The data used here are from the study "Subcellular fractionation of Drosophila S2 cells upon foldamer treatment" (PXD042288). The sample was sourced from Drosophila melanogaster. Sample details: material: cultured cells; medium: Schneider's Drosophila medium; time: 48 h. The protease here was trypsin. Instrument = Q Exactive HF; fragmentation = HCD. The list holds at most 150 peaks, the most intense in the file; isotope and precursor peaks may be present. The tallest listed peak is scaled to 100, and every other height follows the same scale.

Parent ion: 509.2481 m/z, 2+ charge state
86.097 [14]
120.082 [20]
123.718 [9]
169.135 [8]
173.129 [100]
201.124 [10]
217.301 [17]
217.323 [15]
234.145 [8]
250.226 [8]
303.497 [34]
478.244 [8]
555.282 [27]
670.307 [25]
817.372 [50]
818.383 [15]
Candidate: SIFDASYSK (0.99)
Formula: C46H68N10O16
Theoretical neutral mass: 1016.4815 Da
Error: +0.2 ppm
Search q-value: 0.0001
Stretches of unproven order: S1-I2, A5-Y7, S8-K9
Peak annotations:
m/z 173.129: a2
m/z 817.372: y7
m/z 555.282: y5
m/z 670.307: y6
m/z 120.082: immonium F
m/z 86.097: immonium L/I
m/z 201.124: b2
m/z 234.145: y2